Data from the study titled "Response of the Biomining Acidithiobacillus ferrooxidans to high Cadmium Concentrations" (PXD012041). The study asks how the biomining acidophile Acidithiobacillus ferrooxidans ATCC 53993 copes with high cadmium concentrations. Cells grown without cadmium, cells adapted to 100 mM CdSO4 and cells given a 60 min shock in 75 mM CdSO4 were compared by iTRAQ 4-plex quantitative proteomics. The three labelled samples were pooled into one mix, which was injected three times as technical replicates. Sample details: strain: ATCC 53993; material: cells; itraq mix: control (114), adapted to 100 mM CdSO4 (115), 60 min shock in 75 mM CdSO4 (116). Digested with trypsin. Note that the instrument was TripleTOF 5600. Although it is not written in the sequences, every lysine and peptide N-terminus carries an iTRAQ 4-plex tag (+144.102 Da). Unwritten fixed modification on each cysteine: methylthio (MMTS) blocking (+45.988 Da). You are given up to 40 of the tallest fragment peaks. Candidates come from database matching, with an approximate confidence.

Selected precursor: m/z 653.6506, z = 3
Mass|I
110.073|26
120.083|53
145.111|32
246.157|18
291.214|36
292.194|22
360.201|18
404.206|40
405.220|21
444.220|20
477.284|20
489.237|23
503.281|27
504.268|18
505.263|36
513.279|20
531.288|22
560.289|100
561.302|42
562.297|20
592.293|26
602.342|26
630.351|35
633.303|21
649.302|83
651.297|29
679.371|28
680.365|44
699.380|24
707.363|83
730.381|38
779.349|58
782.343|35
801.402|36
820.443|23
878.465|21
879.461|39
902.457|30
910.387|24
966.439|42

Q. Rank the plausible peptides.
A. TPSTVCMFTAGALEQGR
Probability correct: 0.99
Not ruled out: none found

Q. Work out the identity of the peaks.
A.
ion	m/z
F immonium	120.083
b1	246.157
y3	360.201
y4	489.237
b4-H2O	513.279
b4	531.288
b5	630.351
y7	730.381
b6	779.349
y8	801.402
y9	902.457
b7	910.387

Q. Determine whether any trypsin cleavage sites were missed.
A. No.

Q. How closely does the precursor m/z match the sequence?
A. The m/z calculates to 653.6467, so the error is +6.0 ppm.

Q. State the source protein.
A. Phosphoketolase (DN052_07850, A0A2W1K3I8), residues 502 to 518 (shared; other genes: 1).

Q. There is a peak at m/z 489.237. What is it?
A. The ion y4 accounts for m/z 489.237: the last 4 residues (EQGR), charge 1+.